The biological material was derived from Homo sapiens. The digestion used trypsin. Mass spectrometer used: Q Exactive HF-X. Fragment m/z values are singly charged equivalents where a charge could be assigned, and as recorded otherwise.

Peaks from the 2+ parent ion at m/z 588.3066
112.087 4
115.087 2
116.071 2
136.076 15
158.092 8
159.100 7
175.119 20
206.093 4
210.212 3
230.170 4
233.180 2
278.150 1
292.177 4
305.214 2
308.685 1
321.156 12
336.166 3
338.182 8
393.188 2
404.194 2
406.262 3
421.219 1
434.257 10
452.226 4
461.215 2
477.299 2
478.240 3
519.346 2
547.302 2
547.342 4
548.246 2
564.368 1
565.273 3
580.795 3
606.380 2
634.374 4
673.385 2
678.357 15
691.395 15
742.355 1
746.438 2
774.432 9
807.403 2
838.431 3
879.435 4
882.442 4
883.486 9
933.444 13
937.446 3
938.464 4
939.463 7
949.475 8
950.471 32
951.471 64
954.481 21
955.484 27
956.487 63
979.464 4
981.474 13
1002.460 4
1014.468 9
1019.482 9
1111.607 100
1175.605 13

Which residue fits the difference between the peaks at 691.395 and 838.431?
Gap of 147.036 observed, consistent with residue mass 147.035 for methionine (M) with oxidation.

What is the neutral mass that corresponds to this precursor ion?
First m/z − 1.00728, then × 2: 1174.599 Da.

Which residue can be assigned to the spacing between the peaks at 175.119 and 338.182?
The spacing of 163.063 matches tyrosine (Y), whose residue mass is 163.063.

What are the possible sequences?
[+304.2071]-ELSGM[+15.9949]YR 99%

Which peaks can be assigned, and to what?
m/z 175.119: y1
m/z 338.182: y2
m/z 742.355: y6
m/z 434.257: b1
m/z 547.342: b2
m/z 634.374: b3
m/z 691.395: b4
m/z 838.431: b5
m/z 158.092: y1-17
m/z 321.156: y2-17
m/z 421.219: y3-64
m/z 478.240: y4-64
m/z 565.273: y5-64
m/z 678.357: y6-64
m/z 673.385: b4-18
m/z 774.432: b5-64
m/z 406.262: a1
m/z 519.346: a2
m/z 606.380: a3
m/z 1175.605: precursor
m/z 112.087: immonium R-17
m/z 136.076: immonium Y
m/z 305.214: cleaved tag

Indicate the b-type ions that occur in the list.
b1, b2, b3, b4 and b5.

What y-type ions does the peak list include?
y1, y2 and y6.

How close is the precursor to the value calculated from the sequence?
Referenced to the computed m/z of 588.3061, the error is +0.8 ppm.